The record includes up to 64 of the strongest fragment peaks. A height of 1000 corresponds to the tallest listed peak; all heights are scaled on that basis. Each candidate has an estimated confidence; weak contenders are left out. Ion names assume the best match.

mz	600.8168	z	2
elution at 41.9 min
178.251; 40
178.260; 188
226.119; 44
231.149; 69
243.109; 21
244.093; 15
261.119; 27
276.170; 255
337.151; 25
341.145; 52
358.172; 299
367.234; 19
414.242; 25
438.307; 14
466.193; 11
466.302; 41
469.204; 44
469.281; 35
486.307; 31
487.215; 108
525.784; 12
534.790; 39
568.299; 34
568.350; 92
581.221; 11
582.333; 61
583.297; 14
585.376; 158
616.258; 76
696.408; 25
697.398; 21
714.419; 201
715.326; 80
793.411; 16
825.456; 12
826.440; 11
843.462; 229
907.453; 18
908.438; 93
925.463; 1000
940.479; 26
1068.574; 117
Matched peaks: internal PQ 226.119; y2-H2O 243.109; y2-NH3 244.093; y2 261.119; b2 276.170; y3-NH3 341.145; y3 358.172; internal KPLV 438.307; y4-H2O 469.204; b4-NH3 469.281; b4 486.307; y4 487.215; b9-H2O 2+ 525.784; b9 2+ 534.790; internal PLVEE 568.299; b5-NH3 568.350; b5 585.376; y5 616.258; b6-H2O 696.408; b6-NH3 697.398; b6 714.419; y6 715.326; b7-H2O 825.456; b7-NH3 826.440; b7 843.462; y8-H2O 907.453; y8-NH3 908.438; y8 925.463; b9 1068.574
Hits: {"FKPLVEEPQN": 0.99}
Chemical formula: C55H85N13O17; Calculated monoisotopic mass: 1199.6186 Da; Share of listed intensity explained: 85%; Source protein: Albumin (ALB, P02768); Position in protein: 401-410; Protein's organism: Homo sapiens; Observed mass: 1199.619 Da

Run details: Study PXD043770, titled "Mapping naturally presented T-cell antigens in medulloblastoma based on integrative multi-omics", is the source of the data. In terms of species, the sample is from Homo sapiens. Recorded for this sample: material: brain tumor tissue; clinical group: medulloblastoma; extract: HLA class I immunoprecipitation (W6/32). No protease was used to prepare these peptides. Precursors were fragmented using CID; instrument: Orbitrap Fusion Lumos.